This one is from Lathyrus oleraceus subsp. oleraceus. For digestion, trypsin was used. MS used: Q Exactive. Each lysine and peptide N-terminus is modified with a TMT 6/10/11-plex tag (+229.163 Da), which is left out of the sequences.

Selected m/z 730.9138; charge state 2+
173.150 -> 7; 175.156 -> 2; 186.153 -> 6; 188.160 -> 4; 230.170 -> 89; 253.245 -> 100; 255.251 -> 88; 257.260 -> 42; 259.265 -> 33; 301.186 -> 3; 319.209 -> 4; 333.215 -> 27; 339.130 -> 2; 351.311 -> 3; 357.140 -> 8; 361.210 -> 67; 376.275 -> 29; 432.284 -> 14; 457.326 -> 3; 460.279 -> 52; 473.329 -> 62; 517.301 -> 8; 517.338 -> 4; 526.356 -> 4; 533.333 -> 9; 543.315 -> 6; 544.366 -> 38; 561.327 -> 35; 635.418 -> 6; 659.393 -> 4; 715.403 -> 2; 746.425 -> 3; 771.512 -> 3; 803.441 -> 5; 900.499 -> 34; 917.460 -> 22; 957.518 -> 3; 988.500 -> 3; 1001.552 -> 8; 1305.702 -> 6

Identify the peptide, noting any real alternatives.
  MVTPGSDAPK - 99%

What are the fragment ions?
230.170  intact tag
333.215  a1
357.140  internal PGSD
361.210  b1
376.275  y1
432.284  a2
460.279  b2
473.329  y2
526.356  y3-H2O
533.333  a3
543.315  b3-H2O
544.366  y3
561.327  b3
659.393  y4
715.403  b5
746.425  y5
803.441  y6
900.499  y7
917.460  b7
988.500  b8
1001.552  y8

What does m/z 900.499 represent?
The m/z 900.499 peak is y7, meaning the last 7 residues (PGSDAPK), charge 1+.

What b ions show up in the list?
b1, b2, b3, b5, b7 and b8.

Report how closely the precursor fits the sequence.
Calc. m/z 730.9128, error +1.4 ppm.